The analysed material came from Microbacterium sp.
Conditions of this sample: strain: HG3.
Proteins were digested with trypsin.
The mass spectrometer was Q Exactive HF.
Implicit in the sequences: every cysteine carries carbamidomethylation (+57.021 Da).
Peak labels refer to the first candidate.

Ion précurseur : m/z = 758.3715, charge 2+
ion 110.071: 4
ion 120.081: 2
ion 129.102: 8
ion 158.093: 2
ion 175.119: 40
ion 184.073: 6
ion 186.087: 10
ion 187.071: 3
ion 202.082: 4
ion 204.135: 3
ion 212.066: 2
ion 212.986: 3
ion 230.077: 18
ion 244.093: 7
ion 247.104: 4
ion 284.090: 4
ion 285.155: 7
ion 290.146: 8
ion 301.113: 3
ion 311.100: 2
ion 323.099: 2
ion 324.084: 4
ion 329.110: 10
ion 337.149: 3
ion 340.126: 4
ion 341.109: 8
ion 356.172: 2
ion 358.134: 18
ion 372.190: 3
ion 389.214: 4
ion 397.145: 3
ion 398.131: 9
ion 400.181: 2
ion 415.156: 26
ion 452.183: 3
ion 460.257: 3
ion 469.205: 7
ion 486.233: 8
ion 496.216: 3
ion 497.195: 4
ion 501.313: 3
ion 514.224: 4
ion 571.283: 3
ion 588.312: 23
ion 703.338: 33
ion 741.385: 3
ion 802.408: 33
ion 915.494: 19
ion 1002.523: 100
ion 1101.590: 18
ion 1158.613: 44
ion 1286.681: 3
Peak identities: y1-17 at 158.093 | y1 at 175.119 | QG internal at 186.087 | a2 at 202.082 | b2-18 at 212.066 | b2 at 230.077 | DQ internal at 244.093 | QGV internal at 285.155 | y2 at 290.146 | DQG internal at 301.113 | b3-18 at 340.126 | b3-17 at 341.109 | b3 at 358.134 | y3-17 at 372.190 | y3 at 389.214 | b4-18 at 397.145 | b4-17 at 398.131 | DQGV internal at 400.181 | b4 at 415.156 | y4 at 460.257 | a5 at 486.233 | b5-18 at 496.216 | b5-17 at 497.195 | b5 at 514.224 | y5-17 at 571.283 | y5 at 588.312 | y6 at 703.338 | y7 at 802.408 | y8 at 915.494 | y9 at 1002.523 | y10 at 1101.590 | y11 at 1158.613 | y12 at 1286.681
Interpretation: NDQGVSLVDQAVDR
Certainty: 0.99
Mods: none | Formula: C61H102N20O25 | Calculated mass: 1514.7325 Da | Share of listed intensity explained: 87% | Cleavages seen: 12 of 13